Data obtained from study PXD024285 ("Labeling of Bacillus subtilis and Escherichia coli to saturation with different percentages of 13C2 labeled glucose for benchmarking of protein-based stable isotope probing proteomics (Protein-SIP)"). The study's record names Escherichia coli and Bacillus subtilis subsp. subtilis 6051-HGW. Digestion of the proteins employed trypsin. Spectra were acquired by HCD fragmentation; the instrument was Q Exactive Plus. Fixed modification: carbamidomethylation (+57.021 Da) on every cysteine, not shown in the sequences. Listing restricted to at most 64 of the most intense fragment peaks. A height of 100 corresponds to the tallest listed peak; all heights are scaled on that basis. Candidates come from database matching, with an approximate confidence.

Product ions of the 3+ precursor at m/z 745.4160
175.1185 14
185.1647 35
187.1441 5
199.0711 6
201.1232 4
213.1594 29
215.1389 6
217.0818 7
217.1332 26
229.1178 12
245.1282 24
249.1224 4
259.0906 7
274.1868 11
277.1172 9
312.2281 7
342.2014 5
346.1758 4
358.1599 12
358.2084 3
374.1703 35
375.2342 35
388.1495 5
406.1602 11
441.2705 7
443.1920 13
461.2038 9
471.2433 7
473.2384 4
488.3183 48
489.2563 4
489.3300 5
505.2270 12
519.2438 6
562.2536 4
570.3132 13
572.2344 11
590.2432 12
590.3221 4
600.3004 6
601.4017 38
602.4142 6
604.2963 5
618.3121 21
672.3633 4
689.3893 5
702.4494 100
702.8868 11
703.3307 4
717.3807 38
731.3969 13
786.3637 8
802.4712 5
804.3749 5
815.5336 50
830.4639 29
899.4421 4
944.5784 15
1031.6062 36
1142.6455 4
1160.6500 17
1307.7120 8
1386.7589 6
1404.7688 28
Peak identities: 175.12 [y1+], 274.19 [y2+], 375.23 [y3+], 488.32 [y4+], 601.40 [y5+], 702.45 [y6+], 815.53 [y7+], 944.58 [y8+], 1031.61 [y9+], 1160.65 [y10+], 1307.71 [y11+], 1404.77 [y12+], 702.89 [y12++], 213.16 [b2+], 312.23 [b3+], 441.27 [b4+], 570.31 [b5+], 717.38 [b6+], 830.46 [b7+], 358.21 [y3-NH3+], 1142.65 [y10-H2O+], 1386.76 [y12-H2O+], 185.16 [a2+], 689.39 [a6+], 802.47 [a7+], 187.14 [internal-IT-CO], 199.07 [internal-ES-H2O], 201.12 [internal-TV], 215.14 [internal-IT], 217.08 [internal-ES], 217.13 [internal-PF-CO], 229.12 [internal-VE], 245.13 [internal-PF], 249.12 [internal-EF-CO], 259.09 [internal-EE], 277.12 [internal-EF], 342.20 [internal-IVE], 358.16 [internal-VEE], 374.17 [internal-PFE], 388.15 [internal-EEF-H2O], 406.16 [internal-EEF], 461.20 [internal-PFES], 471.24 [internal-IVEE], 505.23 [internal-VEEF], 519.24 [internal-EEFI], 590.24 [internal-PFESE], 703.33 [internal-PFESEI]
What it could be:
1) VIVEEFIPFESEITLLTVR 99%
Chemical formula: C105H168N22O31
Monoisotopic mass: 2233.2246 Da
Precursor error: +0.7 ppm
Species: Bacillus subtilis
Neutral mass: 2233.226 Da
Stretches of unproven order: V1-I2